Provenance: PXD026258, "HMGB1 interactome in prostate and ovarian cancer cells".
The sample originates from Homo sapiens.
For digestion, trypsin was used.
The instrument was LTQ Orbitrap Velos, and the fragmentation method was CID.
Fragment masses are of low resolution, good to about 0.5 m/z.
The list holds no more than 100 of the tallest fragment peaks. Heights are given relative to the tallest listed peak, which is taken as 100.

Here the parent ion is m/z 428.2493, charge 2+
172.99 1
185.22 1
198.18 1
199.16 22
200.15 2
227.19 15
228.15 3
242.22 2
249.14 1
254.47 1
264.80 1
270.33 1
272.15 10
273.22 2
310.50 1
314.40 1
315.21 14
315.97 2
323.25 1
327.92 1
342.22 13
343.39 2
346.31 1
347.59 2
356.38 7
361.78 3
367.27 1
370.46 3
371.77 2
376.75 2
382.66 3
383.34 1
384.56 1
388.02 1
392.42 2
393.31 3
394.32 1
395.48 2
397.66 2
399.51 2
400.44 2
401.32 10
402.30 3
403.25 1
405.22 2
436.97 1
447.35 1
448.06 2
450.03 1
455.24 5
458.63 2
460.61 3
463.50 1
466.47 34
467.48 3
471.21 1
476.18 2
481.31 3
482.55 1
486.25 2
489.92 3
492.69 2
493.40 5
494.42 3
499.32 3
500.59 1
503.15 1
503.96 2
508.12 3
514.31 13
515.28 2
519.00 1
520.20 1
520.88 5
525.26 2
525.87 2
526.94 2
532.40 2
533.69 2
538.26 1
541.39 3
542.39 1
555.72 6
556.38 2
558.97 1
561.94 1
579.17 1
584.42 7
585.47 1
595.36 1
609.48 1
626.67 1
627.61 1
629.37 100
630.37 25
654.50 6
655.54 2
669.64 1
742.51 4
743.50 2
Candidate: LLDLEPR
Posterior probability: 0.98
Modifications: none
Chemical formula: C38H66N10O12
Matched intensity: 55%
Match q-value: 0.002
Neutral mass: 854.484 Da
Stretches of unproven order: P6-R7
Peak labels: 272.15 y2; 401.32 y3; 514.31 y4; 629.37 y5; 315.21 y5^2+; 742.51 y6; 371.77 y6^2+; 227.19 b2; 342.22 b3; 455.24 b4; 584.42 b5; 199.16 a2; 402.30 y3 isotope; 515.28 y4 isotope; 585.47 b5 isotope; 630.37 y5 isotope